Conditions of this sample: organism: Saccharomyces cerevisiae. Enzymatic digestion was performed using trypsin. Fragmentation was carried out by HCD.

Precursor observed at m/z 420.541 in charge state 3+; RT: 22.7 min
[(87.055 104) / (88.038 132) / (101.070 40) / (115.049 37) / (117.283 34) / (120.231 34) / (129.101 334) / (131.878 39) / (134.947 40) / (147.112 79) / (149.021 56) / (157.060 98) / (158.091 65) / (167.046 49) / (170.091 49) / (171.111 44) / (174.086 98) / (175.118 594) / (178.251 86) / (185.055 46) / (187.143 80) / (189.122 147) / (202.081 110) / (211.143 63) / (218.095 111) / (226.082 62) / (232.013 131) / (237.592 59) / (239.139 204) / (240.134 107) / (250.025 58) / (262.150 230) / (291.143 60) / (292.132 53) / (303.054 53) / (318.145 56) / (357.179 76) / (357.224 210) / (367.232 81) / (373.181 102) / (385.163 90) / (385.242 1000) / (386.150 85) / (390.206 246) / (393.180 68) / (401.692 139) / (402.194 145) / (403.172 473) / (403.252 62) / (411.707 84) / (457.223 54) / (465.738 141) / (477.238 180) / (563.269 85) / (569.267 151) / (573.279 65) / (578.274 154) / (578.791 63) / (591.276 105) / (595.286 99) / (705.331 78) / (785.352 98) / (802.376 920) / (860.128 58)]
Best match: NSQKPNNSQSR (confidence 99%)
PTMs: none | Elemental formula: C48H82N20O20 | Theoretical neutral mass: 1258.6014 Da | Intensity explained: 39% | Cleavages seen: 9 of 10
Fragment assignments:
175.118  y1
262.150  y2
390.206  y3
477.238  y4
591.276  y5
802.376  y7
401.692  y7^2
465.738  y8^2
573.279  y10^2
202.081  b2
158.091  y1-NH3
373.181  y3-NH3
785.352  y7-NH3
393.180  y7-NH3^2
457.223  y8-NH3^2
185.055  b2-NH3
87.055  a1
174.086  a2
101.070  imm(Q)